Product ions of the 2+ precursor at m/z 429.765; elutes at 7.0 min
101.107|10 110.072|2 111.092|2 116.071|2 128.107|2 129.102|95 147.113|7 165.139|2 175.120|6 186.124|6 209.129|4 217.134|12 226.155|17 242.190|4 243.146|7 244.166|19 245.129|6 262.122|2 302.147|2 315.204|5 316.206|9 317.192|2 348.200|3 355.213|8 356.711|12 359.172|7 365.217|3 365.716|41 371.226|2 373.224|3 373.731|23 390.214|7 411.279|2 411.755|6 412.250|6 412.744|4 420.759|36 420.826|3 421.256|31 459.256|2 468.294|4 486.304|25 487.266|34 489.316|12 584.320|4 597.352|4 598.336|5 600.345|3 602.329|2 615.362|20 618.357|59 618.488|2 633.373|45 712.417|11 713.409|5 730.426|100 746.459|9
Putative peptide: KPFGGKPK
Match probability: 99%
Modified residues: none
Explained intensity: 76%
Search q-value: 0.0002
Source protein: RNA 2'-O-methyl modification protein (NOP5/NOP56) (MMP0596, Q6LZM8)
Organism: Methanococcus maripaludis
Precursor neutral mass: 857.515 Da
Order not shown by the fragments: none
Explained peaks: 101.107 = a1, 129.102 = y1-H2O, 147.113 = y1, 186.124 = internal GK, 209.129 = b2-NH3, 217.134 = internal PF-CO, 226.155 = b2, 243.146 = internal GGK, 244.166 = y2, 245.129 = internal PF, 262.122 = internal FGG, 317.192 = y6^2+, 348.200 = b7-NH3^2+, 355.213 = b3-H2O, 356.711 = b7^2+, 359.172 = internal PFGG, 365.716 = y7^2+, 373.224 = b3, 390.214 = internal FGGK, 420.759 = precursor-H2O^2+, 421.256 = precursor-NH3^2+, 486.304 = y5, 487.266 = b5, 584.320 = internal PFGGKP, 597.352 = b6-H2O, 598.336 = b6-NH3, 615.362 = b6, 633.373 = y6, 712.417 = b7, 730.426 = y7

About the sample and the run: The study's record names Nitratidesulfovibrio vulgaris str. Hildenborough and Methanococcus maripaludis S2. The sample: treatment: monoculture; material: whole cells; medium: CCMA medium, anaerobic, 37 °C; time: stationary phase. Peptides were produced with trypsin as the protease. The mass spectrometer used was Orbitrap Exploris 480, with HCD as the fragmentation method.